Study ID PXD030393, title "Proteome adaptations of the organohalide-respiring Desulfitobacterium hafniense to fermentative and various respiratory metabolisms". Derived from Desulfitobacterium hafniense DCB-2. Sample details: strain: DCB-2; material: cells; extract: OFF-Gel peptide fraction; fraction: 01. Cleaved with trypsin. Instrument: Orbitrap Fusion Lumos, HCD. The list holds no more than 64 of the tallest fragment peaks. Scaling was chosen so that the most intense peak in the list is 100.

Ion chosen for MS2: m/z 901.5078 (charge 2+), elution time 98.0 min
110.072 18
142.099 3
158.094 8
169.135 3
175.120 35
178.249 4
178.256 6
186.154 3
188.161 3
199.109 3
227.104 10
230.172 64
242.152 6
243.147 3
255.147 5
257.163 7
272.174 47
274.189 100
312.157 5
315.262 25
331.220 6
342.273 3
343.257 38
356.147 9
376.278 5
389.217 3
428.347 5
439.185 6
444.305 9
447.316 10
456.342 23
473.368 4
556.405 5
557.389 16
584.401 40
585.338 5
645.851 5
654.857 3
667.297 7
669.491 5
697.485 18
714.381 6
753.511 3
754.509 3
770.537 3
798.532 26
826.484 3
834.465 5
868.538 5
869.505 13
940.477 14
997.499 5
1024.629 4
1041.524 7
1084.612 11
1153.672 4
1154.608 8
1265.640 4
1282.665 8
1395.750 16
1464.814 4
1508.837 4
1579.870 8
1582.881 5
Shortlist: {"(+229.16)-IIQITPEEM(+15.99)LDVR": "99%"}
Elemental formula: C76[13C]4H137N18[15N]O25S | Error: +8.4 ppm | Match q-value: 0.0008 | Protein's organism: Desulfitobacterium hafniense
Fragment assignments:
274.189: y2
230.172: tag ion
584.401: b3
343.257: b1
175.120: y1
798.532: b5
315.262: a1
456.342: b2
697.485: b4
1395.750: y12-CH4SO
940.477: y8-CH4SO
869.505: prec-CH4SO²⁺
227.104: PE internal
356.147: PEE internal
158.094: y1-NH3
1154.608: y10-CH4SO
1282.665: y11-CH4SO
1041.524: y9-CH4SO
257.163: y2-NH3
242.152: IQ internal
714.381: y6-CH4SO
585.338: y5-CH4SO
556.405: a3
669.491: a4
428.347: a2
1024.629: b7
1153.672: b8
199.109: TP internal
389.217: y3
770.537: a5